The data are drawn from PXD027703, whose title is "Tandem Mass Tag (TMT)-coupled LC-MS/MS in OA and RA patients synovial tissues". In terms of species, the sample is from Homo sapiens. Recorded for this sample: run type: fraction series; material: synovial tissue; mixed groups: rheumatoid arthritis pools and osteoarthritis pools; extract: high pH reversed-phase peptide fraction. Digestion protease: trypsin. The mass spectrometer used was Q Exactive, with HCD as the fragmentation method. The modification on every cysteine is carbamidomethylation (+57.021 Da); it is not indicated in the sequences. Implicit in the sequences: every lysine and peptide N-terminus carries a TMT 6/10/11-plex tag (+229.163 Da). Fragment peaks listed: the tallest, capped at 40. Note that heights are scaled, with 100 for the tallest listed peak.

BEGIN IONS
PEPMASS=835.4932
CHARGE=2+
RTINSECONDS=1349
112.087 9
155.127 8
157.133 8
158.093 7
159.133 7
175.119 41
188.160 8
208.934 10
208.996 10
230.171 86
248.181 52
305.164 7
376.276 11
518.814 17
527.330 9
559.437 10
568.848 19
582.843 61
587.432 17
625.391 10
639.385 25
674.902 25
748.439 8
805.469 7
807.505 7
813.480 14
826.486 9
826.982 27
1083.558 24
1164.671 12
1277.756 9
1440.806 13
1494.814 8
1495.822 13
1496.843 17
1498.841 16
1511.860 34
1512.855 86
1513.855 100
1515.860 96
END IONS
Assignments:
175.119 y1+
1083.558 y9+
587.432 b1+
807.505 b3+
518.814 b5++
1164.671 b6+
582.843 b6++
1277.756 b7+
639.385 b7++
674.902 b8++
748.439 b9++
158.093 y1-NH3+
305.164 y2-NH3+
559.437 a1+
826.486 prec-H2O++
826.982 prec-NH3++
112.087 Imm-R-NH3
230.171 cleaved tag
Proposed sequence: KGYTQQLAFR
Assignment confidence: 99%
Mods: only the fixed ones
Formula: C71[13C]8H126N18[15N]2O19
Monoisotopic mass: 1668.9717 Da
Share of listed intensity explained: 42%
Bond coverage: 7 of 9
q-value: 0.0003
Neutral mass: 1668.972 Da
Stretches of unproven order: G2-Y3, T4-Q5